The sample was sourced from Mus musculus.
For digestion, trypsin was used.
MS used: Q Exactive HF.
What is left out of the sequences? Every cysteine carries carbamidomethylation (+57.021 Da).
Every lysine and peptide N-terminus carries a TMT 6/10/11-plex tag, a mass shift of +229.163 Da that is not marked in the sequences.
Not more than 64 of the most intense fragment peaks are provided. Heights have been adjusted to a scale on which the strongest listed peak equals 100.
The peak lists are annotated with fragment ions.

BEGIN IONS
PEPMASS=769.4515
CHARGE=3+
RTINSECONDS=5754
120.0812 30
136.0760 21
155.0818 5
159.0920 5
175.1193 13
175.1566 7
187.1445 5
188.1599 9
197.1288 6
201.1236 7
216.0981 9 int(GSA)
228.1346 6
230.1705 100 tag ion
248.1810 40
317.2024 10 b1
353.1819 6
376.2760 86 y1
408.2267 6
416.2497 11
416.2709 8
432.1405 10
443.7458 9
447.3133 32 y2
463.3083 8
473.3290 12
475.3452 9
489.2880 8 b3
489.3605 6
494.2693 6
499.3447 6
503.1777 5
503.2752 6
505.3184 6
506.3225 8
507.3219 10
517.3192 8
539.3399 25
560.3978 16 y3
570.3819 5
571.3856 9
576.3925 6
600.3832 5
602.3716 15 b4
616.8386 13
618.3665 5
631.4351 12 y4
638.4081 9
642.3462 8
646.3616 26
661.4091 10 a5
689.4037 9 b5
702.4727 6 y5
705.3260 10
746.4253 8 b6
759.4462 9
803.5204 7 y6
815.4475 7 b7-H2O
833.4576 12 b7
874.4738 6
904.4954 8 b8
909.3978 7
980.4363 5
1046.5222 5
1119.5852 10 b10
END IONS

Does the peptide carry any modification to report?
None.

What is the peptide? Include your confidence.
  SATISGSATNLASLTAALAK (confidence 99%)